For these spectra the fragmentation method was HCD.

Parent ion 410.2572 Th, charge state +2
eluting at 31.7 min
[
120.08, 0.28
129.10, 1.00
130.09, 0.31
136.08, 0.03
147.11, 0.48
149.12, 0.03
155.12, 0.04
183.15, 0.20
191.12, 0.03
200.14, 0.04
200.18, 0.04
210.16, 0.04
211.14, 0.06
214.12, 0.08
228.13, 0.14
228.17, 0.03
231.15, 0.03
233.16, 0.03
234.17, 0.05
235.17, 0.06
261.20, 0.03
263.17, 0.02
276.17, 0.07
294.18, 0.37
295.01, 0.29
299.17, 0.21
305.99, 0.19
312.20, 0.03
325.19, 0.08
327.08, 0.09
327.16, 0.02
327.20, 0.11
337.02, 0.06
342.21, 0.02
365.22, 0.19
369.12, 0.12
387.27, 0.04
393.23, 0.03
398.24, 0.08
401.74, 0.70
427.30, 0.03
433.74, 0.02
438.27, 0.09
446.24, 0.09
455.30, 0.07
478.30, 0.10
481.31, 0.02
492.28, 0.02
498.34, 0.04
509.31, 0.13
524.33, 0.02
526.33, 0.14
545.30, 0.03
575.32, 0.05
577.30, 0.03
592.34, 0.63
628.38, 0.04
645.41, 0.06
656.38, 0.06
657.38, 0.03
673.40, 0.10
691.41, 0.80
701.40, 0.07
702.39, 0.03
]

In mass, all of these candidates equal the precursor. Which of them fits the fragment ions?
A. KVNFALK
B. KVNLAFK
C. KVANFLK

Best fit: B

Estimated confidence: firm, 99%
Assignments:
- y1-H2O+, 129.10
- y6+, 691.41
- parent-NH3++, 401.74
- y5+, 592.34
- y1+, 147.11
- y2+, 294.18
- y1-NH3+, 130.09
- immonium F, 120.08
- internal-NLA, 299.17
- y3+, 365.22
- internal-NL, 228.13
- b5+, 526.33
- b5-NH3+, 509.31
- internal-VNL, 327.20
- y4+, 478.30
- b6+, 673.40
- b4-NH3+, 438.27
- internal-NLAF, 446.24
- internal-VNLA, 398.24
- internal-VN, 214.12
- b3-NH3+, 325.19
- y2-H2O+, 276.17
- b4+, 455.30
- a6+, 645.41
- b6-NH3+, 656.38
- b2-NH3+, 211.14
- y5-NH3+, 575.32
- a5+, 498.34
- b2-H2O+, 210.16
- internal-NL-CO, 200.14
- a2+, 200.18
- b2+, 228.17
- a4+, 427.30
- b3+, 342.21